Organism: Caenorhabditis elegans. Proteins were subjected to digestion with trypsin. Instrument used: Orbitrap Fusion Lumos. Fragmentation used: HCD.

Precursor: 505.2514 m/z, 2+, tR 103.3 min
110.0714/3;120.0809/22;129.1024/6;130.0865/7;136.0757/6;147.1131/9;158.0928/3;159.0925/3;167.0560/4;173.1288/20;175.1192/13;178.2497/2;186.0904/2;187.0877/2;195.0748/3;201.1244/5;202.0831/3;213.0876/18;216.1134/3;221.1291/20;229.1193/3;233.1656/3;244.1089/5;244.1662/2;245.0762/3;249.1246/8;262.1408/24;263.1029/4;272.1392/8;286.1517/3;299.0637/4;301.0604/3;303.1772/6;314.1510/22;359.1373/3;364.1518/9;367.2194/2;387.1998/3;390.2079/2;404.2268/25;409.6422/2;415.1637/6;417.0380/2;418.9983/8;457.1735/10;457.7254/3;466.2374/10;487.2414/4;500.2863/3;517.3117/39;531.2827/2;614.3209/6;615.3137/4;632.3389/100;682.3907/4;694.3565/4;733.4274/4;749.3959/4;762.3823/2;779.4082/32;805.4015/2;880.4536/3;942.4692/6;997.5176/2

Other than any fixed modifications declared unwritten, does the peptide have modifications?
Yes, modified as follows: acetylation on the N-terminus.

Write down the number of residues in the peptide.
8 residues.

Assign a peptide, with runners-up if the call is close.
[Acetyl]-STFDLTQR
Estimated probability: 99%

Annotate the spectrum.
120.0809 Imm-F
158.0928 y1-NH3
175.1192 y1
201.1244 int(DL-CO)
213.0876 b2-H2O
221.1291 int(TF-CO)
229.1193 int(DL)
249.1246 int(TF)
263.1029 int(FD)
286.1517 y2-NH3
303.1772 y2
364.1518 int(TFD)
387.1998 y3-NH3
390.2079 y6^2+
404.2268 y3
500.2863 y4-NH3
517.3117 y4
615.3137 y5-NH3
632.3389 y5
762.3823 y6-NH3
779.4082 y6
880.4536 y7

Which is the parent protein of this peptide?
Eukaryotic translation initiation factor 3 subunit E (eif-3.E, O61820), residues 2 to 9.

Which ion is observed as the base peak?
That peak, m/z 632.3389, is y5: the last 5 residues (DLTQR), charge 1+.

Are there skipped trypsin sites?
The peptide contains none.